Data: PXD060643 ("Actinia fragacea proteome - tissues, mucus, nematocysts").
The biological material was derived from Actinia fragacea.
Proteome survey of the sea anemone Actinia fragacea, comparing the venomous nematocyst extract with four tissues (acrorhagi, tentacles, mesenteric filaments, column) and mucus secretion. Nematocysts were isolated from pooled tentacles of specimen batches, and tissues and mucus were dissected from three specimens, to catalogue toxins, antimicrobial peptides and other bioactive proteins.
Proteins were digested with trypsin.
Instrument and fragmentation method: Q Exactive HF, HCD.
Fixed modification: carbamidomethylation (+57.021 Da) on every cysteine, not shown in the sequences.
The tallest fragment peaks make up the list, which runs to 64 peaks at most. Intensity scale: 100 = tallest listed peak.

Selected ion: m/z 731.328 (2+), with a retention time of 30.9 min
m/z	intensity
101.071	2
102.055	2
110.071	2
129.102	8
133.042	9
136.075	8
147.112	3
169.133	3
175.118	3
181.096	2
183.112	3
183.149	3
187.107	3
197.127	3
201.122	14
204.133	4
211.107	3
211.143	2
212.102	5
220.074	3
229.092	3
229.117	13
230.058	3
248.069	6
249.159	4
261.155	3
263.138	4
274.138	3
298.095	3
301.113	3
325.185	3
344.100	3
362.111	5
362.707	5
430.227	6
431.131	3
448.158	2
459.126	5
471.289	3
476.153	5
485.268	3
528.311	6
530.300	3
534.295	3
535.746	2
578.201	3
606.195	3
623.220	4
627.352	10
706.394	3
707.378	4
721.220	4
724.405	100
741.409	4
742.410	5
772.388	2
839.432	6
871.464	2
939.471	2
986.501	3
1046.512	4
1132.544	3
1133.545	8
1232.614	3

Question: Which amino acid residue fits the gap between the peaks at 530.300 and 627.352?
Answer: The spacing of 97.052 matches proline (P), whose residue mass is 97.053.

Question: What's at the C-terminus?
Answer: Arginine (R).

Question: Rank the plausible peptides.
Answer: {"CSNNFDPPGGLQR": "secure"}

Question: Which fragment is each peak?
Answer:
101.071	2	Imm-Q
102.055	2	?
110.071	2	?
129.102	8	?
133.042	9	a1
136.075	8	?
147.112	3	?
169.133	3	?
175.118	3	y1
181.096	2	?
183.112	3	?
183.149	3	?
187.107	3	?
197.127	3	?
201.122	14	?
204.133	4	?
211.107	3	?
211.143	2	?
212.102	5	int(PGG)
220.074	3	a2
229.092	3	int(NN)
229.117	13	?
230.058	3	b2-H2O
248.069	6	b2
249.159	4	?
261.155	3	?
263.138	4	?
274.138	3	?
298.095	3	?
301.113	3	?
325.185	3	int(PGGL)
344.100	3	b3-H2O
362.111	5	b3
362.707	5	y7 2+
430.227	6	?
431.131	3	?
448.158	2	a4
459.126	5	b4-NH3
471.289	3	?
476.153	5	b4
485.268	3	?
528.311	6	?
530.300	3	y5
534.295	3	?
535.746	2	?
578.201	3	?
606.195	3	b5-NH3
623.220	4	b5
627.352	10	y6
706.394	3	?
707.378	4	y7-NH3
721.220	4	b6-NH3
724.405	100	y7
741.409	4	?
742.410	5	?
772.388	2	?
839.432	6	y8
871.464	2	?
939.471	2	?
986.501	3	y9
1046.512	4	?
1132.544	3	?
1133.545	8	?
1232.614	3	?

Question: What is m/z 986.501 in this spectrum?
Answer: The ion y9 gives the peak at m/z 986.501; it corresponds to the last 9 residues (FDPPGGLQR), charge 1+.

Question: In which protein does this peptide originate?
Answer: Uncharacterized protein LOC116291996 (LOC116291996, A0A6P8HGW9, Actinia tenebrosa), residues 42 to 54; it is shared, with other genes numbering 1.

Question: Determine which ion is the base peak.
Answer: The m/z 724.405 peak is y7, meaning the last 7 residues (PPGGLQR), charge 1+.

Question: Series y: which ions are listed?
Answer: y1, y5, y6, y7, y8 and y9.